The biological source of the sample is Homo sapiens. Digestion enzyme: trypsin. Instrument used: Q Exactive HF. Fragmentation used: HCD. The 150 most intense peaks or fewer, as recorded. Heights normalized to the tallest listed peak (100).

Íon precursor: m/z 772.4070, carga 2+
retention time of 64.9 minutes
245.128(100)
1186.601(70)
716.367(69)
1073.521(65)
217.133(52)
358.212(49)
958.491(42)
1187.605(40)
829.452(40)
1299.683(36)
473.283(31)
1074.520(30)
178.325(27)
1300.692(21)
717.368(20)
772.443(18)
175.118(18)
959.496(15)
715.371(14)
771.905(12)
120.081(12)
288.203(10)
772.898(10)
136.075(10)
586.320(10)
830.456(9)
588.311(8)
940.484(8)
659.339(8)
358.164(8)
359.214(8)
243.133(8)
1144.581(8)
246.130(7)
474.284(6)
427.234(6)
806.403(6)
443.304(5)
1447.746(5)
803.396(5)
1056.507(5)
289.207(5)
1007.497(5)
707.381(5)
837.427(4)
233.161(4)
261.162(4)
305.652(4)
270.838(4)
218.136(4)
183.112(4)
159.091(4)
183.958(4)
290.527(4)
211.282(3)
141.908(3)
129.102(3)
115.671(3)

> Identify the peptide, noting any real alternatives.
PFILDEIGADVQAR
Reliability: 99%

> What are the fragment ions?
y1 +R at 175.12, y4 +VQA at 473.28, y5 +D at 588.31, y6 +A at 659.34, y7 +G at 716.37, y8 +I at 829.45, y9 +E at 958.49, y10 +D at 1073.52, y11 +L at 1186.60, y12 +I at 1299.68, b2 +PF at 245.13, b3 +I at 358.21, b5 +LD at 586.32, b6 +E at 715.37, y9-H2O at 940.48, a2 at 217.13, int EI at 243.13, int FI at 261.16, imm. F at 120.08, a2 13C at 218.14, b2 13C at 246.13, b3 13C at 359.21, y4 13C at 474.28, y7 13C at 717.37, y8 13C at 830.46, y9 13C at 959.50, y10 13C at 1074.52, y11 13C at 1187.61, y12 13C at 1300.69

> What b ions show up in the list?
b2, b3, b5 and b6.

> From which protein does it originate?
Pyrroline-5-carboxylate reductase 2 (PYCR2, Q96C36), residues 76 to 89.